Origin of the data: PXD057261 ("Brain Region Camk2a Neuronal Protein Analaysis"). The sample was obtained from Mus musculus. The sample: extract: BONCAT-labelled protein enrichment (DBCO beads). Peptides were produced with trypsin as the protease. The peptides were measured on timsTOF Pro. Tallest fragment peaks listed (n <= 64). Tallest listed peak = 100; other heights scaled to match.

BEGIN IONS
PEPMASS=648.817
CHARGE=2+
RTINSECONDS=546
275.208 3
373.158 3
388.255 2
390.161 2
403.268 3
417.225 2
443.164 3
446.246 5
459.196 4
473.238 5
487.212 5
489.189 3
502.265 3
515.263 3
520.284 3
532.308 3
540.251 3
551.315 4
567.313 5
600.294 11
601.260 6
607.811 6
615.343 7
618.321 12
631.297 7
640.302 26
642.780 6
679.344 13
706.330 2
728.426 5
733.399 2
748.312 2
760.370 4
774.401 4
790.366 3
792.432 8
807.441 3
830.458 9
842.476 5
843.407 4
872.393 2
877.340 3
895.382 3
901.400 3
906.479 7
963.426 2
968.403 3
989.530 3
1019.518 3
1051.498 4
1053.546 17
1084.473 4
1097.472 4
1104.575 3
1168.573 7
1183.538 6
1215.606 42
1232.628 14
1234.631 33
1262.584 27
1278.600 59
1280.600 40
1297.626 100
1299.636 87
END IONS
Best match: QDFNLM[+15.9949]EQKK
Chance of being right: 0.99
Explained intensity: 16%
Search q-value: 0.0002
From protein: Beta-adducin (Add2, Q9QYB8)
Protein positions: 43-52
Residues whose order the peaks leave open: none
Explained peaks:
mz,ion
640.302,precursor-NH3(2+)
1053.546,y(8)
679.344,y(5)
792.432,y(6)
906.479,y(7)
1168.573,y(9)
601.260,b(5)-NH3
842.476,y(7)-CH4SO
373.158,b(3)-H2O
275.208,y(2)
532.308,y(4)
403.268,y(3)
877.340,b(7)-NH3
1104.575,y(9)-CH4SO
748.312,b(6)-NH3